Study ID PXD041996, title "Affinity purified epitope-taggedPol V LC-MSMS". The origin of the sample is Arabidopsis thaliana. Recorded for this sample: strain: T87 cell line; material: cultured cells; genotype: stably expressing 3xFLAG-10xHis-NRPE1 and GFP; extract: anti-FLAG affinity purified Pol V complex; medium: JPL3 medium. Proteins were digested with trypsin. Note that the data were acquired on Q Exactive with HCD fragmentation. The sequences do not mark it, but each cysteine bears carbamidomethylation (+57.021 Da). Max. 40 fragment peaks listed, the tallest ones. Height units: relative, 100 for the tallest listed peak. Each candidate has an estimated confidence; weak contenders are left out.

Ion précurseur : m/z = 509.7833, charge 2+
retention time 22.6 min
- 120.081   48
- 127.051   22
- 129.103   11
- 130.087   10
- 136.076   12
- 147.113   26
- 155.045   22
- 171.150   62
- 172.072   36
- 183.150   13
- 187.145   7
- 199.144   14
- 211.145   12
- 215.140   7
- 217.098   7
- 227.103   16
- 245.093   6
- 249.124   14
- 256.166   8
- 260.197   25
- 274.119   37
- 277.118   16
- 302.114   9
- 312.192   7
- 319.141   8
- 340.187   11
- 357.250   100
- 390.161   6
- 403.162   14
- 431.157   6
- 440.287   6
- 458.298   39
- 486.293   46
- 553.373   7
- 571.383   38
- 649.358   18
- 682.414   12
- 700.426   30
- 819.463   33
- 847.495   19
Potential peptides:
1. GNFEITPLK, 0.99
PTMs: none; Molecular formula: C47H75N11O14; Error: +2.5 ppm; Intensity explained: 63%; Cleavages seen: 7 of 8; Observed mass: 1017.552 Da
Fragment annotation: 357.250 y3+ | 120.081 immonium F | 458.298 y4+ | 571.383 y5+ | 172.072 b2+ | 700.426 y6+ | 147.113 y1+ | 260.197 y2+ | 155.045 b2-NH3+ | 847.495 y7+ | 277.118 internal-FE | 249.124 internal-FE-CO | 183.150 internal-PL-CO | 211.145 internal-PL | 682.414 y6-H2O+ | 129.103 y1-H2O+ | 130.087 y1-NH3+ | 302.114 b3-NH3+ | 319.141 b3+ | 187.145 internal-IT-CO | 553.373 y5-H2O+ | 312.192 internal-ITP | 215.140 internal-IT | 431.157 b4-NH3+ | 440.287 y4-H2O+